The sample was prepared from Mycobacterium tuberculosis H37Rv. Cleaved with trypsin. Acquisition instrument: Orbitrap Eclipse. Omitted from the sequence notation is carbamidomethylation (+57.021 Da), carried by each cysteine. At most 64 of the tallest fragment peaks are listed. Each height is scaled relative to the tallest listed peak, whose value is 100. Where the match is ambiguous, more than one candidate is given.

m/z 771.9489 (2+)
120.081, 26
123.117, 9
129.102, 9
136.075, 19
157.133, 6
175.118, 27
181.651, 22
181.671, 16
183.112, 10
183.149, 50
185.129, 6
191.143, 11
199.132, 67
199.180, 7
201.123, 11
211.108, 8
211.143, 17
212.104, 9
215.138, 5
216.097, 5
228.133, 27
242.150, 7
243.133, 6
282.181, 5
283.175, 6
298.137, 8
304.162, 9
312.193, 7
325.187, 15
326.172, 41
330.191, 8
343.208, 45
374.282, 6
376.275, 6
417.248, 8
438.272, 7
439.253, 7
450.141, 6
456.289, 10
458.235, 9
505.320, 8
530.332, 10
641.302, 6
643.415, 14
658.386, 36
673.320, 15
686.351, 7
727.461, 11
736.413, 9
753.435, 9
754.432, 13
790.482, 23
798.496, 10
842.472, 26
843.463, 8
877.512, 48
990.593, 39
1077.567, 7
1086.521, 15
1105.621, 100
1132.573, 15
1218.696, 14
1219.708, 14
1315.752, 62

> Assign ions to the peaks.
120.081 (imm F) | 175.118 (y1) | 183.112 (internal LS-H2O) | 183.149 (internal PI-CO) | 201.123 (internal LS) | 211.108 (b2-NH3) | 211.143 (internal PI) | 212.104 (internal NP) | 215.138 (internal LE-CO) | 228.133 (b2) | 243.133 (internal LE) | 304.162 (y2) | 325.187 (b3) | 326.172 (internal PID) | 417.248 (y3) | 438.272 (b4) | 439.253 (y7^2) | 530.332 (y4) | 643.415 (y5) | 658.386 (y11^2) | 790.482 (y6) | 877.512 (y7) | 990.593 (y8) | 1105.621 (y9) | 1218.696 (y10) | 1219.708 (y10 iso1) | 1315.752 (y11)

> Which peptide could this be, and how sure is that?
INPIDLSFLLLER 99%

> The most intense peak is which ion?
Ion y9 is the peak at m/z 1105.621: the last 9 residues (DLSFLLLER), charge 1+.